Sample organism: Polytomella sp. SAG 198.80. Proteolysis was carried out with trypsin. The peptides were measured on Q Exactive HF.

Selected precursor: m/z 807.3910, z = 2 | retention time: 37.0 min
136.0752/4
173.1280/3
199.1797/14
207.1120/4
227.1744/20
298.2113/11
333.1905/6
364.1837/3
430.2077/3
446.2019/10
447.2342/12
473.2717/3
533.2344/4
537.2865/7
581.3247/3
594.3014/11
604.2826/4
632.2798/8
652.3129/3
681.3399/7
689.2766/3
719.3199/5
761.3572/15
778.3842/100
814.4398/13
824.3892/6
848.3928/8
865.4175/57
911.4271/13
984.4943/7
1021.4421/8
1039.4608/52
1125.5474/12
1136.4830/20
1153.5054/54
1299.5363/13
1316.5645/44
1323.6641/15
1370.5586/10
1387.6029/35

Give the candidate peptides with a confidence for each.
LLAYNC[Propionamide]SPSFNWK 0.90

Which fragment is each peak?
136.0752 (Y immonium) | 199.1797 (a2+) | 227.1744 (b2+) | 298.2113 (b3+) | 333.1905 (y2+) | 430.2077 (y3-NH3+) | 446.2019 (PSFN internal) | 447.2342 (y3+) | 594.3014 (y4+) | 632.2798 (PSFNW internal) | 761.3572 (y6-NH3+) | 778.3842 (y6+) | 848.3928 (y7-NH3+) | 865.4175 (y7+) | 1021.4421 (y8-H2O+) | 1039.4608 (y8+) | 1136.4830 (y9-NH3+) | 1153.5054 (y9+) | 1299.5363 (y10-NH3+) | 1316.5645 (y10+) | 1387.6029 (y11+)

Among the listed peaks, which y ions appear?
y2, y3, y4, y6, y7, y8, y9, y10 and y11.

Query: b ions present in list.
b2 and b3.

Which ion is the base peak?
Ion: y6+. m/z: 778.3842. Corresponds to the last 6 residues (PSFNWK), charge 1+.

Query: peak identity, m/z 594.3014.
The annotation at m/z 594.3014 is y4+, which stands for the last 4 residues (FNWK), charge 1+.